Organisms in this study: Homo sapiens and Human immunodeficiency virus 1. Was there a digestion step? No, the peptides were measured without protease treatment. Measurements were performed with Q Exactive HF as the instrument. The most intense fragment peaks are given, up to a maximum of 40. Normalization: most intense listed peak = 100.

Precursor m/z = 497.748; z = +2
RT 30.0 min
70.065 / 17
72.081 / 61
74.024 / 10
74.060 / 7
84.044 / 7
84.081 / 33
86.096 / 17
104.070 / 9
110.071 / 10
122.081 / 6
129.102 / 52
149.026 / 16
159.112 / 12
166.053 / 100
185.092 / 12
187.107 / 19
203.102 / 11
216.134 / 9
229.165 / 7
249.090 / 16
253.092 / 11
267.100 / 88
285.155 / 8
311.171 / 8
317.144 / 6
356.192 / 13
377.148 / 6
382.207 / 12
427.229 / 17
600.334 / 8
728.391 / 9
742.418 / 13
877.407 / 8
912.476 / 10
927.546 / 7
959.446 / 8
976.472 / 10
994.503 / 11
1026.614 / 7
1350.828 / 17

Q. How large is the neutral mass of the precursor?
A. 993.481 Da = 2 × (m/z − 1.00728).

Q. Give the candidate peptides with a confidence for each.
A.
- VSKGDLQTM(+15.99): 95%

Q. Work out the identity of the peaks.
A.
m/z 166.053: y1 +M(+15.99)
m/z 267.100: y2 +T
m/z 187.107: b2 +VS
m/z 600.334: b6
m/z 728.391: b7 +Q
m/z 203.102: y2-CH4SO
m/z 249.090: y2-H2O
m/z 377.148: y3-H2O
m/z 877.407: y8-H2O
m/z 159.112: a2
m/z 216.134: SK internal
m/z 72.081: immonium V
m/z 74.060: immonium T
m/z 84.044: immonium Q-NH3
m/z 84.081: immonium K-NH3
m/z 86.096: immonium L/I

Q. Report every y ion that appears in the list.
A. y1 and y2.

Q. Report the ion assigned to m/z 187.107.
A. m/z 187.107 is assigned as b2, that is, the first 2 residues (VS), charge 1+.

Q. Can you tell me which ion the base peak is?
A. At m/z 166.053: y1, corresponding to the last residue (M), charge 1+.